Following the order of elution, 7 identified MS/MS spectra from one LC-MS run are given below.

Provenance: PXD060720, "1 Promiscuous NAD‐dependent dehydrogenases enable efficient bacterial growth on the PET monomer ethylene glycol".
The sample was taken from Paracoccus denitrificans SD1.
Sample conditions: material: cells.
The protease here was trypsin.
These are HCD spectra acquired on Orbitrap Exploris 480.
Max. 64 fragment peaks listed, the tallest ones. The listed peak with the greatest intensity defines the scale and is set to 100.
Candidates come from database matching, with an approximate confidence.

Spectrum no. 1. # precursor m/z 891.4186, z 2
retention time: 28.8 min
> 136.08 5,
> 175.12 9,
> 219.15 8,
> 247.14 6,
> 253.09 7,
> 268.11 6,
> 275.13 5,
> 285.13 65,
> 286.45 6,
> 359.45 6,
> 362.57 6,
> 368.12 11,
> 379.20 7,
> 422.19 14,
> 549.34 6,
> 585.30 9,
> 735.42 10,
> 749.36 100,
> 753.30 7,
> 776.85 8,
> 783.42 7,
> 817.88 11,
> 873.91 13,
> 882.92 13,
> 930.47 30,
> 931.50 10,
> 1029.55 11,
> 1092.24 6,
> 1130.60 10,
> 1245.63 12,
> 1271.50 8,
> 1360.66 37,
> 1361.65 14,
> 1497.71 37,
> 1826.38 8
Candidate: FHHDDTVFVTHAAER
Posterior probability: 0.99
Peak assignments: 749.36 is y13^2, 285.13 is b2, 1360.66 is y12, 1497.71 is y13, 930.47 is y8, 422.19 is b3, 882.92 is precursor-NH3^2, 1245.63 is y11, 368.12 is int. HDD, 1029.55 is y9, 817.88 is y14^2, 1130.60 is y10, 175.12 is y1, 219.15 is int. VF-CO, 253.09 is int. HD, 783.42 is y7, 753.30 is b6, 247.14 is int. VF, 275.13 is int. HH

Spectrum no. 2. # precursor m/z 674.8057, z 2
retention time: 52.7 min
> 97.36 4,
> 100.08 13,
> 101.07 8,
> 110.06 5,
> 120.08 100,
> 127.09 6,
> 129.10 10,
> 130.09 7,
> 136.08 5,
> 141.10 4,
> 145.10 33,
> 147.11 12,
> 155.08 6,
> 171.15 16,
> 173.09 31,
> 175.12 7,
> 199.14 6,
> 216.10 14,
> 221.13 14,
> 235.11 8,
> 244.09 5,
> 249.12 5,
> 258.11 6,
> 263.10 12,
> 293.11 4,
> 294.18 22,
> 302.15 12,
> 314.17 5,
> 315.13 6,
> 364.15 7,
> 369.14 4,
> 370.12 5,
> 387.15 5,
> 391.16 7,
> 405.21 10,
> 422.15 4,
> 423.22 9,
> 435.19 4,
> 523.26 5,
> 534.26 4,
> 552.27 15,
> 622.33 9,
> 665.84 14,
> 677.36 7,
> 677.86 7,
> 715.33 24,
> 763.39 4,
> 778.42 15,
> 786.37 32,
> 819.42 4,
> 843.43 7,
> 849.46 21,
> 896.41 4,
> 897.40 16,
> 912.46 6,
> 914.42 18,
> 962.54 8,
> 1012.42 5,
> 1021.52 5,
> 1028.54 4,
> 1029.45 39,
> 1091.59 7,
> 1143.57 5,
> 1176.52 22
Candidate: ATFDQAYEEFK
Posterior probability: 0.99
Peak assignments: 120.08 is imm F, 1029.45 is y8, 145.10 is a2, 786.37 is y6, 173.09 is b2, 715.33 is y5, 294.18 is y2, 1176.52 is y9, 914.42 is y7, 897.40 is y7-NH3, 552.27 is y4, 216.10 is int. DQ-CO, 221.13 is int. TF-CO, 263.10 is int. FD, 147.11 is y1, 302.15 is b3-H2O, 129.10 is y1-H2O, 405.21 is y3-H2O, 423.22 is y3, 235.11 is int. AY, 101.07 is imm Q, 130.09 is y1-NH3, 391.16 is int. FDQ, 364.15 is int. TFD, 155.08 is b2-H2O, 315.13 is int. DQA, 244.09 is int. DQ, 1012.42 is y8-NH3, 249.12 is int. TF, 136.08 is imm Y, 422.15 is int. YEE, 435.19 is b4, 534.26 is y4-H2O, 896.41 is y7-H2O, 293.11 is int. YE

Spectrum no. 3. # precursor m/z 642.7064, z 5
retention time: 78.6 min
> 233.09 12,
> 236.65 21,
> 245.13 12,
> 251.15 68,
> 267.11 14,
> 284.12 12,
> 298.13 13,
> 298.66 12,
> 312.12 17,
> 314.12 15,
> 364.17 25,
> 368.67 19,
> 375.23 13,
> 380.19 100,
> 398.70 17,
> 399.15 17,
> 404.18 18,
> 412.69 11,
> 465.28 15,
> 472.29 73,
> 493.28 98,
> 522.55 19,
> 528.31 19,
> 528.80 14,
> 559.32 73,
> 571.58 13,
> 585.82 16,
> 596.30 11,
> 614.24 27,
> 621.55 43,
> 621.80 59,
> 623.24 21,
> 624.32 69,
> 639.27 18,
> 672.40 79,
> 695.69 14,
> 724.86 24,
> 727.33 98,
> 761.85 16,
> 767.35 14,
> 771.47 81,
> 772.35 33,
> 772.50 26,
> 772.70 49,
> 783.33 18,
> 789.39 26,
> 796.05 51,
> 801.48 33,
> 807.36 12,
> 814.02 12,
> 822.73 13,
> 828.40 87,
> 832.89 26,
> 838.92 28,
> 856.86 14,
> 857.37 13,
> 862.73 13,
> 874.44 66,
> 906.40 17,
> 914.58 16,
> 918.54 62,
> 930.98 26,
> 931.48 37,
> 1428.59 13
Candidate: LHEIMCPADDSHLAVEYDDHFVLSPSIR
Posterior probability: 0.90
Peak assignments: 380.19 is b3, 493.28 is b4, 727.33 is b6, 828.40 is y22^3, 771.47 is y7, 672.40 is y6, 559.32 is y5, 472.29 is y4, 624.32 is b5, 251.15 is b2, 874.44 is y15^2, 918.54 is y8, 796.05 is y21^3, 931.48 is y16^2 M+1, 838.92 is y14^2, 789.39 is y13^2, 930.98 is y16^2, 364.17 is b6^2, 724.86 is y12^2, 236.65 is y4^2, 623.24 is int. PADDSH, 528.31 is y9^2, 399.15 is int. PADD, 585.82 is y10^2, 465.28 is a4, 767.35 is b14^2, 267.11 is int. HE, 695.69 is y18^3, 862.73 is y23^3, 375.23 is y3, 284.12 is int. PAD, 412.69 is b7^2

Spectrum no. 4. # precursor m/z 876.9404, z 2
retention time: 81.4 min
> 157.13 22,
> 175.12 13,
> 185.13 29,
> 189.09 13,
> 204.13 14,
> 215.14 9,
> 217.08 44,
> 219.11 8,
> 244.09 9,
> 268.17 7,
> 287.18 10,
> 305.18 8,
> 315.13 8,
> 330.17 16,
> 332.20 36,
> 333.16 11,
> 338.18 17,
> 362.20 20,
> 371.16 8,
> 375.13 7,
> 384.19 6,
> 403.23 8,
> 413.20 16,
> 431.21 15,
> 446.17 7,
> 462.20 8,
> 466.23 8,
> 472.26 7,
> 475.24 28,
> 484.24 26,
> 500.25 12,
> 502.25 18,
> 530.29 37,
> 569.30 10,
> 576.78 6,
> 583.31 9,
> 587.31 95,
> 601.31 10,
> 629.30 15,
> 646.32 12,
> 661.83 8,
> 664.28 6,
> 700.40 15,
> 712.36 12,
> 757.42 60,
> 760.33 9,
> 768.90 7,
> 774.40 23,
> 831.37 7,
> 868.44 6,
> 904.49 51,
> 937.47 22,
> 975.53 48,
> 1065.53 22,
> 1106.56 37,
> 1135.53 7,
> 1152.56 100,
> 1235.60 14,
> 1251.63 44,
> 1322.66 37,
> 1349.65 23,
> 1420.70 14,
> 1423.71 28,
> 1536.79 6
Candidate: SELTAVSQYWLHYR
Posterior probability: 0.99
Peak assignments: 1152.56 is y8, 217.08 is b2, 1251.63 is y9, 1322.66 is y10, 1423.71 is y11, 475.24 is y3, 484.24 is b5-H2O, 774.40 is y5, 1065.53 is y7, 937.47 is y6, 502.25 is b5, 338.18 is y2, 413.20 is b4-H2O, 330.17 is b3, 431.21 is b4, 189.09 is a2, 175.12 is y1, 712.36 is y11^2, 583.31 is b6-H2O, 215.14 is int. LT, 661.83 is y10^2, 1135.53 is y8-NH3, 768.90 is y12^2, 576.78 is y8^2, 1536.79 is y12
Probable second peptide in the scan: ALFANEMAFGIGPAGTGK, 2+, precursor 876.44. Ions: 185.13 is b2, 204.13 is y2, 305.18 is y3, 332.20 is b3, 362.20 is y4, 403.23 is b4, 530.29 is y6, 587.31 is y7, 646.32 is b6, 700.40 is y8, 757.42 is y9, 904.49 is y10, 975.53 is y11, 1106.56 is y12, 1235.60 is y13, 1349.65 is y14, 1420.70 is y15

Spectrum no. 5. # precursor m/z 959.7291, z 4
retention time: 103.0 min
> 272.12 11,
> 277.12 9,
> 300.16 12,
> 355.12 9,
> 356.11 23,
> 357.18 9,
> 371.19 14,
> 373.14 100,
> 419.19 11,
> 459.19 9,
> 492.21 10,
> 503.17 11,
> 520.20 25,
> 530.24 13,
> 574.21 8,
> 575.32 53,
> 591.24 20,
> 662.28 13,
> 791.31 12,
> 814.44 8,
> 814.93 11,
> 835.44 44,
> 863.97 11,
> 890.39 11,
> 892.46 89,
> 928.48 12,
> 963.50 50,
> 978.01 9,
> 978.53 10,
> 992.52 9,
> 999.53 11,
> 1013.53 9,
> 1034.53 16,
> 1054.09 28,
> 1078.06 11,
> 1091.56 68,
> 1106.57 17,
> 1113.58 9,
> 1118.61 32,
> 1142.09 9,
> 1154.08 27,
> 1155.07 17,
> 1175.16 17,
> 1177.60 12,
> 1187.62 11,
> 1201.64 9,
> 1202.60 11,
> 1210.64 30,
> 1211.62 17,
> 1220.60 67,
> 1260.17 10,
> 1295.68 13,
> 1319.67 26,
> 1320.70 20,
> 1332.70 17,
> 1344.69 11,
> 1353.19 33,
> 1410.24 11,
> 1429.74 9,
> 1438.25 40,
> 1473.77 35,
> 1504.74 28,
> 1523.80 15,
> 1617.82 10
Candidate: DQEFAAEVAGIDAVIGGHSHTLLGQVEGAAGPYPTMVK
Posterior probability: 0.99
Peak assignments: 373.14 is b3, 892.46 is y8, 1091.56 is y11, 1220.60 is y12, 575.32 is y5, 963.50 is y9, 835.44 is y7, 1438.25 is y29^2, 1473.77 is y30^2, 1353.19 is y27^2, 1504.74 is y15, 1154.08 is y23^2, 1319.67 is y13, 520.20 is b4, 356.11 is b3-NH3, 591.24 is b5, 1034.53 is y10, 371.19 is int. AAEV, 1295.68 is y26^2, 662.28 is b6, 300.16 is int. AEV, 791.31 is b7, 272.12 is int. AAE, 503.17 is b4-NH3, 1344.69 is y27-NH3^2, 419.19 is int. EFAA, 1202.60 is y12-H2O, 890.39 is b8, 1260.17 is y25^2, 1617.82 is y16, 492.21 is a4, 355.12 is b3-H2O, 357.18 is int. QVE, 277.12 is int. EF, 574.21 is b5-NH3

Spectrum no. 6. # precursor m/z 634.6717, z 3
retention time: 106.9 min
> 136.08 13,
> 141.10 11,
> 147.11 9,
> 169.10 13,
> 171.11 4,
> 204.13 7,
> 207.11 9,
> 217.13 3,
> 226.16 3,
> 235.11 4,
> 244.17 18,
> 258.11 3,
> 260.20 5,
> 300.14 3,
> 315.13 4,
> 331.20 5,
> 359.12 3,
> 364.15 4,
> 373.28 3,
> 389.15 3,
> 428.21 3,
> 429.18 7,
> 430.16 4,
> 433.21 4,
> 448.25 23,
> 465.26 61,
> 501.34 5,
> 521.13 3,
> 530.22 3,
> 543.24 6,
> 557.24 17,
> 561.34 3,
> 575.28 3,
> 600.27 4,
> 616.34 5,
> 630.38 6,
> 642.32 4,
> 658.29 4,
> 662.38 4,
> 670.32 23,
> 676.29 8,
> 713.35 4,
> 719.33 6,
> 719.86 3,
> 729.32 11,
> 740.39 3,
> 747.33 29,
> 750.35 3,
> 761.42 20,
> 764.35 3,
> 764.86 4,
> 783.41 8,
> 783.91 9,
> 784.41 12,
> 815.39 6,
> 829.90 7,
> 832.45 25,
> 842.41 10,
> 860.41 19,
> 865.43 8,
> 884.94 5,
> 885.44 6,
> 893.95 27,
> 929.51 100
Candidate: FGLDGGEALIPAMEQIIK
Posterior probability: 0.99
Peak assignments: 929.51 is y8, 465.26 is y8^2, 747.33 is b8, 832.45 is y7, 670.32 is int. PAMEQI, 761.42 is y6, 860.41 is b9, 557.24 is int. PAMEQ, 169.10 is int. PA, 784.41 is y15-NH3^2, 141.10 is int. PA-CO, 729.32 is b8-H2O, 842.41 is b9-H2O, 783.91 is y15-H2O^2, 147.11 is y1, 429.18 is int. PAME, 719.33 is a8, 630.38 is y5, 501.34 is y4, 260.20 is y2, 658.29 is b7-H2O, 171.11 is int. GL, 315.13 is int. GGEA, 433.21 is b4, 389.15 is int. MEQ, 359.12 is int. DGGE, 373.28 is y3, 300.14 is int. PAM, 258.11 is int. EQ

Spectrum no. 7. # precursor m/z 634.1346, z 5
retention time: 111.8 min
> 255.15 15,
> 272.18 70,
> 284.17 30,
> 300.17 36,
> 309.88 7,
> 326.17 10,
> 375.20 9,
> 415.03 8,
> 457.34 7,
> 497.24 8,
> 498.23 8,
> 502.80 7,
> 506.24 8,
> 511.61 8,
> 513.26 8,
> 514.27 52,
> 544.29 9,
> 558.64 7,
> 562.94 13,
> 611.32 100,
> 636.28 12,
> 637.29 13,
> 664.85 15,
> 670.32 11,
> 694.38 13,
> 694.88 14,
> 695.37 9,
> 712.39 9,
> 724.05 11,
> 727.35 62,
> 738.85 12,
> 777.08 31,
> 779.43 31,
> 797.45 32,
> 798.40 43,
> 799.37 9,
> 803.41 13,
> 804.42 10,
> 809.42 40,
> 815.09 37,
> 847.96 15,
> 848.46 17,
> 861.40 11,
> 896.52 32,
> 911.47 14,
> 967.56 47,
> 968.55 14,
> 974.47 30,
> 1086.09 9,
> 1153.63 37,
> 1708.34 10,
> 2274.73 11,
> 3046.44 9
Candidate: WIVDPLDGTTNFLHGLPHWAVSIALEHK
Posterior probability: 0.90
Peak assignments: 611.32 is b5, 272.18 is a2, 514.27 is b4, 967.56 is y9, 815.09 is y22^3, 1153.63 is y10, 300.17 is b2, 797.45 is y7, 896.52 is y8, 779.43 is y14^2, 284.17 is y2, 848.46 is y15^2 M+1, 847.96 is y15^2, 694.88 is y12^2 M+1, 694.38 is y12^2, 724.05 is y19^3, 326.17 is int. DPL